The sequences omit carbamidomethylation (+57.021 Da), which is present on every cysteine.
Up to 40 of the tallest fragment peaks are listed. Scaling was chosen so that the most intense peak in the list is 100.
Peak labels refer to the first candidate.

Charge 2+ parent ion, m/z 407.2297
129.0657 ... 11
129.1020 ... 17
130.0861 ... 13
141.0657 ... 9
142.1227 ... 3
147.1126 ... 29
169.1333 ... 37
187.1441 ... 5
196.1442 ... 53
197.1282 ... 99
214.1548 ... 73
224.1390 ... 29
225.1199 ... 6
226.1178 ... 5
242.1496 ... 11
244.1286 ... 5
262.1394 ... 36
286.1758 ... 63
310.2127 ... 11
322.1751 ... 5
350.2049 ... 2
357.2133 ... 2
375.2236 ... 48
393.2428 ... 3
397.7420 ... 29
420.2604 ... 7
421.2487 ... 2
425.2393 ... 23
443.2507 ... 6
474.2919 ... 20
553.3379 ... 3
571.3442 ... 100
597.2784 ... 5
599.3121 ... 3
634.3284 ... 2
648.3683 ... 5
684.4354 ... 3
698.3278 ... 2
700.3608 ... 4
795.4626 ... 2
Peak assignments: 147.11 is y1 | 599.31 is y5 | 700.36 is y6 | 286.18 is b3 | 129.10 is y1-H2O | 130.09 is y1-NH3 | 197.13 is b2-H2O | 187.14 is a2
Proposed peptide: LTAFAYK
Estimated probability: 0.75
Runners-up: QNPVEVK (prob. 0.10)
More than one peptide fits the precursor and some of the fragments.
Observed mass: 812.445 Da

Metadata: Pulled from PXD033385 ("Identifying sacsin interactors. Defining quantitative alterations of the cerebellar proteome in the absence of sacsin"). The study's record names Homo sapiens and Mus musculus. Recorded for this sample: strain: C57BL/6; material: cerebellum; genotype: Sacs knockout; extract: whole tissue lysate (8 M urea); method: Orbitrap Exploris 480. The sample was digested using trypsin. The data were collected using HCD fragmentation.